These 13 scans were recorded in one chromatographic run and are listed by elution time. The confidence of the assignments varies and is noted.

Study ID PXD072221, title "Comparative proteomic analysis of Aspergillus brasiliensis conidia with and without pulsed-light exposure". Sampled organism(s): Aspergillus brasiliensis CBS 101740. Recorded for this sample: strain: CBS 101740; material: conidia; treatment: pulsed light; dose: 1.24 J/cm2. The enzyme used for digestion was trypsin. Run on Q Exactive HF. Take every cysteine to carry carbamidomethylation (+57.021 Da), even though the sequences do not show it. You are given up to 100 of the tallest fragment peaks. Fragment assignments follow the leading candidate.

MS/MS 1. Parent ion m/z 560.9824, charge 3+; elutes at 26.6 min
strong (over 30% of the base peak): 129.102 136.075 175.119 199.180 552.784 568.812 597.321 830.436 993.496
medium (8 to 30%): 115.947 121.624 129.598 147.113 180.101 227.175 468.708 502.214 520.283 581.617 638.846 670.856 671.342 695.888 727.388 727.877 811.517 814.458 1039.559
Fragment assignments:
199.180	a2
597.321	y13^2
568.812	y12^2
175.119	y1
520.283	y11^2
695.888	b15-18^2
227.175	b2
1039.559	y11
727.388	y15^2
814.458	y8
Suggested sequence: IILM[+15.9949]GPPGAGKGTQAPR as its M+1 isotope (90%)
Backbone bonds with an ion: 6 of 16
Precursor neutral mass: 1679.925 Da (M+1 peak)

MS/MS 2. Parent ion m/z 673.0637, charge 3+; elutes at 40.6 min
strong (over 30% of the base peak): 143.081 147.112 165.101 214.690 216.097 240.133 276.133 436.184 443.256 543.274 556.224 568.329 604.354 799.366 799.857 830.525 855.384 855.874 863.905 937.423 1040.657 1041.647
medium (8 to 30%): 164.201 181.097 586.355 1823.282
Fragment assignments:
216.097	b2
1040.657	y9
830.525	y7
443.256	b4
147.112	y1
604.354	y5
586.355	y5-18
Suggested sequence: SQKVEFEKPLILLSEKK as its M+1 isotope (90%)
Backbone bonds with an ion: 6 of 16
Precursor neutral mass: 2016.169 Da (M+1 peak)

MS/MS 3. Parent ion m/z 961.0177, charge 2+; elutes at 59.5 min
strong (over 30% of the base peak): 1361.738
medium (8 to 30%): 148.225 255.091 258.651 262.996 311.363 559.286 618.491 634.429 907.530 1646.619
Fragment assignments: no ion series assigned
Suggested sequence: no reliable match
Precursor neutral mass: 1920.021 Da

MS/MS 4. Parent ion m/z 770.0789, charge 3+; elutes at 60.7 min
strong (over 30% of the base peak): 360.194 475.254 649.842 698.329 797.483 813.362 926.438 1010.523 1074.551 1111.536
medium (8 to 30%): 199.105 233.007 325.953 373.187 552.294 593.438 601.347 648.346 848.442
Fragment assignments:
926.438	y10
813.362	y9
797.483	b7
698.329	y8
1010.523	b19^2
360.194	y4
373.187	PFQ internal
Suggested sequence: KPYVLPVPFQNVLN[+0.9840]GGSHAGGR (90%)
Backbone bonds with an ion: 6 of 21
Precursor neutral mass: 2307.215 Da

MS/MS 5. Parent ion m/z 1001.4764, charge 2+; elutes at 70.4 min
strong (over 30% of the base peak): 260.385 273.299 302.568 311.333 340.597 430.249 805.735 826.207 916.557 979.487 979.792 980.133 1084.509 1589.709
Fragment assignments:
430.249	y3
1084.509	y9
1589.709	y13
Suggested sequence: GGPSLYQVDPSGSYYPWK as its M+1 isotope (60%) / anything else (40%)
Precursor neutral mass: 2000.938 Da (M+1 peak)

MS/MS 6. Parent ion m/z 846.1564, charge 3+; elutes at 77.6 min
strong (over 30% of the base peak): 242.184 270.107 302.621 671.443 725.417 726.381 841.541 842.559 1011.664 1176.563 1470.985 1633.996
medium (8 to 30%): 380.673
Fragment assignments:
841.541	y9
1011.664	y11
725.417	b7
270.107	PGD internal
242.184	b2
671.443	y7
Suggested sequence: IKPGDTLIEPTSGNTGIGLALVAAVK as its M+1 isotope (60%) / anything else (40%)
Precursor neutral mass: 2535.447 Da (M+1 peak)

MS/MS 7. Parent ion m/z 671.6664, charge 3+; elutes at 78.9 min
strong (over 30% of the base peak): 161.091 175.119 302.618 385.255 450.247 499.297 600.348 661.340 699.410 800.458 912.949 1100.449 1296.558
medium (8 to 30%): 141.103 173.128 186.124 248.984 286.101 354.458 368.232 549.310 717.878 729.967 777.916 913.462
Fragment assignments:
600.348	y5
1100.449	b10
800.458	y7
699.410	y6
912.949	y16^2
385.255	y3
175.119	y1
161.091	a2
499.297	y4
1296.558	b12-18
661.340	y12^2
717.878	y13^2
368.232	y3-17
286.101	b3-18
Suggested sequence: TSDFQIVGDDLTVTNPLR plus a sodium ion in place of a proton (+21.982 Da), site not determined (90%)
Precursor neutral mass: 2011.977 Da

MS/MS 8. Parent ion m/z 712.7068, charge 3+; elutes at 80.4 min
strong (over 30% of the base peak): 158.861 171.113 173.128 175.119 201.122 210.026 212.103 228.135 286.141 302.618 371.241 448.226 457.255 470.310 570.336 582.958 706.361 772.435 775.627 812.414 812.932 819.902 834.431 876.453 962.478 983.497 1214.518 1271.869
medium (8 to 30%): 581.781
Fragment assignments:
570.336	y5
983.497	y17^2
876.453	y15^2
812.414	y14^2
175.119	y1
286.141	b3
457.255	y4
171.113	b2
Suggested sequence: GIDVQQVSLVINYDLPANR with a sodium ion in place of a proton (+21.982 Da) (unlocalised) (40%) / anything else (60%)
Precursor neutral mass: 2135.099 Da

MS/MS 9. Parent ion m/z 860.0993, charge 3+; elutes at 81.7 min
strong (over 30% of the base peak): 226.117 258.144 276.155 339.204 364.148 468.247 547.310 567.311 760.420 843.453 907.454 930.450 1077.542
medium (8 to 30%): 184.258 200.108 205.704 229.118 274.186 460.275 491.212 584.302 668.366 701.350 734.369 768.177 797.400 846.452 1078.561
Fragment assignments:
907.454	y8
468.247	PQIE internal
547.310	y5
567.311	PQIEV internal
339.204	PQI internal
276.155	y2
1077.542	y10
843.453	y8-64
760.420	y7
258.144	y2-18
364.148	TFD internal
460.275	y4
491.212	FDLD internal
Suggested sequence: GVPQIEVTFDLDAN[+0.9840]GIM[+15.9949]NVSAIEK as its M+1 isotope (80%) / GVPQ[+0.9840]IEVTFDLDANGIM[+15.9949]NVSAIEK as its M+1 isotope (5%) / anything else (15%)
Precursor neutral mass: 2577.276 Da (M+1 peak)

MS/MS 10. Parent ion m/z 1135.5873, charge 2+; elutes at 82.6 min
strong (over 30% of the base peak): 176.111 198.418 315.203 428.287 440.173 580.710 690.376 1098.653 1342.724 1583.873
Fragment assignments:
1342.724	y12
1098.653	y10
428.287	y4
690.376	y6
440.173	b5-18
315.203	y3
1583.873	y14
Suggested sequence: EAGAEEVQIDEPVLVFDLPAK as its M+1 isotope (90%)
Backbone bonds with an ion: 6 of 20
Precursor neutral mass: 2269.160 Da (M+1 peak)

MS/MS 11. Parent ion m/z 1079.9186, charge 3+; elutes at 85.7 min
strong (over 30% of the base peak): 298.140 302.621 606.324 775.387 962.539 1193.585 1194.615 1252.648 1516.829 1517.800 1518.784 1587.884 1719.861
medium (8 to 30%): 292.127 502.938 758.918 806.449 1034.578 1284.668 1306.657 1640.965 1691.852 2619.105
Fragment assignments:
1516.829	y14
1252.648	b12
1719.861	b17
962.539	y9
298.140	PAE internal
1587.884	y15
606.324	y5
775.387	b15^2
758.918	y14^2
806.449	y7
Suggested sequence: AEAVVRVPSDLDPAEVAPLLCAGVTVFNGIR as its M+2 isotope (60%) / anything else (40%)
Precursor neutral mass: 3236.734 Da (M+2 peak)

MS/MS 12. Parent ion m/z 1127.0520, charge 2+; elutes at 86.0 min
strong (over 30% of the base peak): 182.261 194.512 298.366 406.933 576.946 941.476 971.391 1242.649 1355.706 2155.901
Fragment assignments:
941.476	y8
1242.649	y11
1355.706	y12
Suggested sequence: DTNGSQFFITTVPTPWLDGR as its M+1 isotope (45%) / DTN[+0.9840]GSQFFITTVPTPWLDGR (10%) / anything else (45%)
Precursor neutral mass: 2252.089 Da (M+1 peak)

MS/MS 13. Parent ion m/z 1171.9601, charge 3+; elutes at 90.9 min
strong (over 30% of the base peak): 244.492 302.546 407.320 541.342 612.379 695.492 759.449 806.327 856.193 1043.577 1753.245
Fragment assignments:
759.449	y7
541.342	y5
612.379	y6
Suggested sequence: ASSAETQDLLLLDVVPLSLGVAM[+15.9949]EGN[+0.9840]IFAPVVAR as its M+1 isotope (25%) / ASSAETQDLLLLDVVPLSLGVAM[+15.9949]EGNIFAPVVAR as its M+2 isotope (25%) / ASSAETQ[+0.9840]DLLLLDVVPLSLGVAM[+15.9949]EGNIFAPVVAR as its M+1 isotope (10%) / anything else (40%)
Precursor neutral mass: 3512.858 Da (M+1 peak)